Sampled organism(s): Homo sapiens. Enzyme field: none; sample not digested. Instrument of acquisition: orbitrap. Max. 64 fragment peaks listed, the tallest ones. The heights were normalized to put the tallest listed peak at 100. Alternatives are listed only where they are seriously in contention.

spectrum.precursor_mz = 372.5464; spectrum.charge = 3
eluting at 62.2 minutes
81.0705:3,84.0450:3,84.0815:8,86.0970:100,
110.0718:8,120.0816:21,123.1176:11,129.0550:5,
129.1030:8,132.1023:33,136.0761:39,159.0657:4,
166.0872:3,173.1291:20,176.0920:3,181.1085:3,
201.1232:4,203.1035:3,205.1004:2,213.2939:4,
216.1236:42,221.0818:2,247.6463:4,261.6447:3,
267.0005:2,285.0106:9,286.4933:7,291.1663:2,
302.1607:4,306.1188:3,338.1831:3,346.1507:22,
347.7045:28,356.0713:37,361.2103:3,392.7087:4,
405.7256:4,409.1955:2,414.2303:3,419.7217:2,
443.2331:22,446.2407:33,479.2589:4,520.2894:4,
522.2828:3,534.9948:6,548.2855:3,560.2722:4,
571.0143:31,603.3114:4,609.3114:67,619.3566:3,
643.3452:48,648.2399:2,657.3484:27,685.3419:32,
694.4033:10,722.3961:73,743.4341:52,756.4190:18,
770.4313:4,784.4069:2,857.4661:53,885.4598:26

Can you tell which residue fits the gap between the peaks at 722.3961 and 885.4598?
The residue matching the gap of 163.0637 is tyrosine (Y), residue mass 163.0633.

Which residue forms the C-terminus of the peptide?
Leucine or isoleucine, written L/I.

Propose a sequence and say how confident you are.
SLHDRIYVI [near certain]

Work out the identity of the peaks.
Imm-L/I at 86.0970 | b(6) at 722.3961 | b(5) at 609.3114 | a(7) at 857.4661 | Imm-Y at 136.0761 | y(1) at 132.1023 | b(7) at 885.4598 | b(7)++ at 443.2331 | a(2) at 173.1291 | a(6) at 694.4033 | Imm-H at 110.0718 | b(2) at 201.1232 | internal DRIY at 548.2855 | b(3) at 338.1831 | internal LHDR at 522.2828 | internal HDR at 409.1955

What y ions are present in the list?
y1.